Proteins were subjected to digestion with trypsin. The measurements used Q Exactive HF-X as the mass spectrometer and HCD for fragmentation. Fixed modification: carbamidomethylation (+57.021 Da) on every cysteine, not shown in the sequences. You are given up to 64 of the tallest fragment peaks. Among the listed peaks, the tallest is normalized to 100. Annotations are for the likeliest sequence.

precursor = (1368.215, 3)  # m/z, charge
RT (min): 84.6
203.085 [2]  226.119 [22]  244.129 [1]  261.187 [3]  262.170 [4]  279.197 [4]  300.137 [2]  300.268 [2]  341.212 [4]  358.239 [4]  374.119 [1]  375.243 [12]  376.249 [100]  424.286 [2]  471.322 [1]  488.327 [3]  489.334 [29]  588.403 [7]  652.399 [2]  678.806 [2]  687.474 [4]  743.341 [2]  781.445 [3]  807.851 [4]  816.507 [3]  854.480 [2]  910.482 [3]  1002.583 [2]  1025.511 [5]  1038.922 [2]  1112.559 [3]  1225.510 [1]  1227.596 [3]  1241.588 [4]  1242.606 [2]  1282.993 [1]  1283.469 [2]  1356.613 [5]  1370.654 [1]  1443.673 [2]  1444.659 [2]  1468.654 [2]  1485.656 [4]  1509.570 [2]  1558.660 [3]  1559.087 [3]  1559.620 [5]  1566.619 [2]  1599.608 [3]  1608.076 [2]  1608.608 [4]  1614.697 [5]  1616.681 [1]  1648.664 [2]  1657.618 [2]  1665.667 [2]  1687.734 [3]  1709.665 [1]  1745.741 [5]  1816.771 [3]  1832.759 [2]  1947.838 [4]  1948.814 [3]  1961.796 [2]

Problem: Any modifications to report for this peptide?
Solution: The answer is yes: a SILAC label on K6, phosphorylation on S25, phosphorylation on S26 and a SILAC label on K35.

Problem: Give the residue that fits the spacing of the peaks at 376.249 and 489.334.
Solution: The gap amounts to 113.085; the matching residue is leucine or isoleucine (L/I) at residue mass 113.084.

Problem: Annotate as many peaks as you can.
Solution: 279.197 is y2+ +QK(+4.03) | 376.249 is y3+ +P | 489.334 is y4+ +I | 588.403 is y5+ +V | 687.474 is y6+ +V | 816.507 is y7+ +E | 1002.583 is y9+ +GE | 1566.619 is y13+ | 203.085 is b2+ +MA | 300.137 is b3+ +P | 854.480 is b8+ | 1112.559 is b10+ +EE | 1227.596 is b11+ +D | 1443.673 is b13+ +SE | 1558.660 is b14+ +D | 1687.734 is b15+ +E | 1816.771 is b16+ +E | 1947.838 is b17+ +M | 261.187 is y2-H2O+ | 262.170 is y2-NH3+ | 358.239 is y3-H2O+ | 471.322 is y4-H2O+ | 1468.654 is y13-H3PO4+ | 226.119 is internal PQ | 374.119 is internal EED | 424.286 is internal PPPK(+4.03) | 652.399 is internal PPPK(+4.03)EV

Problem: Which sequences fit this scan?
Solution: MAPPPK(+4.03)EVEEDSEDEEMSEDEEDDS(+79.97)S(+79.97)GEEVVIPQK(+4.03) (confidence 0.85); MAPPPK(+4.03)EVEEDSEDEEMS(+79.97)EDEEDDS(+79.97)SGEEVVIPQK(+4.03) (confidence 0.05); MAPPPK(+4.03)EVEEDSEDEEMS(+79.97)EDEEDDSS(+79.97)GEEVVIPQK(+4.03) (confidence 0.05)

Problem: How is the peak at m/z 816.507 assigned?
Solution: m/z: 816.507 | Ion: y7+ | Description: the last 7 residues (EVVIPQK), charge 1+

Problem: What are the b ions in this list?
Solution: b2, b3, b8, b10, b11, b13, b14, b15, b16 and b17.

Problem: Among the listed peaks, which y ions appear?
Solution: y2, y3, y4, y5, y6, y7, y9 and y13.

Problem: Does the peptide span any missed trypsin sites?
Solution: There are none.